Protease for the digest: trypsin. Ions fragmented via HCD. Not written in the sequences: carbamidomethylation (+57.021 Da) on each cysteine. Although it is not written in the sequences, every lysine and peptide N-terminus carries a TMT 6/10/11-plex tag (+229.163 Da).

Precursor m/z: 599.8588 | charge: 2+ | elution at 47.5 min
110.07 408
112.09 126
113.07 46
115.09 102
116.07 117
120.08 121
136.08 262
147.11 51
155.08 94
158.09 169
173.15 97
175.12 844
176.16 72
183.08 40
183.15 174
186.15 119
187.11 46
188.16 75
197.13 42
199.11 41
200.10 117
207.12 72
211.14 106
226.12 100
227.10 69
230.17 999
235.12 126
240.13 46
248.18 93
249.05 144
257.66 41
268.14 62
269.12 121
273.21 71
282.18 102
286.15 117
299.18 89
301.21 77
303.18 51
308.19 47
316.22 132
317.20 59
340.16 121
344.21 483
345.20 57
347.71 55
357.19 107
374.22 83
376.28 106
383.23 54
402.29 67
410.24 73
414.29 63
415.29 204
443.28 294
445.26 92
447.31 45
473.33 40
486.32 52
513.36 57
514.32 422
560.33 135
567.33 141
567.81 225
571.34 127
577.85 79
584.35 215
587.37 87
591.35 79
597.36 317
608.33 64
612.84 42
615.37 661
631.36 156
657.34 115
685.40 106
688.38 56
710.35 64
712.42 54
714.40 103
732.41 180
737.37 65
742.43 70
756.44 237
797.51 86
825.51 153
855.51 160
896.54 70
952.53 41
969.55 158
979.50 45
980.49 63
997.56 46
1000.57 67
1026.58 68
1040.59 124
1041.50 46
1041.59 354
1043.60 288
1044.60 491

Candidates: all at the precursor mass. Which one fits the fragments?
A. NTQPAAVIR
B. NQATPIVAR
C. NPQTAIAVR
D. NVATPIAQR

D, sequence NVATPIAQR.

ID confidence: 0.99
What each peak is:
R-NH3 immonium 112.09
y1-NH3+ 158.09
y1+ 175.12
cleaved tag 230.17
int. PIA 282.18
y2-NH3+ 286.15
y2+ 303.18
a1+ 316.22
b1+ 344.21
y3-NH3+ 357.19
y3+ 374.22
int. ATPI 383.23
int. PIAQ 410.24
a2+ 415.29
b2+ 443.28
a3+ 486.32
b3+ 514.32
y5-NH3+ 567.33
y5+ 584.35
a4+ 587.37
precursor-NH3++ 591.35
b4-H2O+ 597.36
b4+ 615.37
y6+ 685.40
b5+ 712.42
y7+ 756.44
a6+ 797.51
b6+ 825.51
y8+ 855.51
b7+ 896.54